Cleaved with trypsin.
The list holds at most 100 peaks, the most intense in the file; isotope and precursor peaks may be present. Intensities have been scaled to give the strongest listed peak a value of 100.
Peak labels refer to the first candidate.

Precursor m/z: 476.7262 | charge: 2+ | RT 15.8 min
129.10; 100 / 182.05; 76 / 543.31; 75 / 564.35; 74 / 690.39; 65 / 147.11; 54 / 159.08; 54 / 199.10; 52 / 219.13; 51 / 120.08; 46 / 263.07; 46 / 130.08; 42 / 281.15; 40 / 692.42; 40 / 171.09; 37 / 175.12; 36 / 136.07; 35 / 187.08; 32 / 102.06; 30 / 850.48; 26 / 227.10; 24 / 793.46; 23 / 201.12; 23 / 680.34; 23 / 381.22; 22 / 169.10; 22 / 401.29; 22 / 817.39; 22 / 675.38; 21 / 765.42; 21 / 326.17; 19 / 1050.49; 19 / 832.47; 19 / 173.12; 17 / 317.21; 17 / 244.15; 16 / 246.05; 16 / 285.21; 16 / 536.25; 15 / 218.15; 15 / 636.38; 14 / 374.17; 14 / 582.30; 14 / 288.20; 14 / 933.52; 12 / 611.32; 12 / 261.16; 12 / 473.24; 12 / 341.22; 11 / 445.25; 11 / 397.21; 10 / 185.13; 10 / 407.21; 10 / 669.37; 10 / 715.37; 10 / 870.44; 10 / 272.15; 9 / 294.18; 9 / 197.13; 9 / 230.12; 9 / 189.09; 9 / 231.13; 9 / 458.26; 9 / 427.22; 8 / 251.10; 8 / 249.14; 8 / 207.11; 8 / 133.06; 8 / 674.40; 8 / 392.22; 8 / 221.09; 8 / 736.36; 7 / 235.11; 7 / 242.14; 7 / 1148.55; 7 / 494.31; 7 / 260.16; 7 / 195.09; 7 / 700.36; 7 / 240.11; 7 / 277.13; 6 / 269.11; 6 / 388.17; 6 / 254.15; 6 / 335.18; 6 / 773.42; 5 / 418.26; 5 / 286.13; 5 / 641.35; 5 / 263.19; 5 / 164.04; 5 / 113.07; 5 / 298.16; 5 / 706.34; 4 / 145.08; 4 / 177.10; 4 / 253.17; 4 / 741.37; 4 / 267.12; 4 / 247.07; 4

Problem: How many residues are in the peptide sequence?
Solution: It contains 8 residues.

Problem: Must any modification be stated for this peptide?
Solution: Yes, the following: oxidation on M2.

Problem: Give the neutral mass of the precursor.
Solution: It comes to 951.438 Da, via (m/z − 1.00728) × 2.

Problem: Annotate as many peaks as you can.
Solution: 102.06: Imm-E; 120.08: Imm-F; 147.11: y1; 201.12: y2-NH3; 218.15: y2; 263.07: b2; 317.21: y3; 543.31: y5; 690.39: y6; 773.42: y7-CH4SO

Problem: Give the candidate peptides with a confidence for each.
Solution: DM(+15.99)FPEVAK [high, 98%]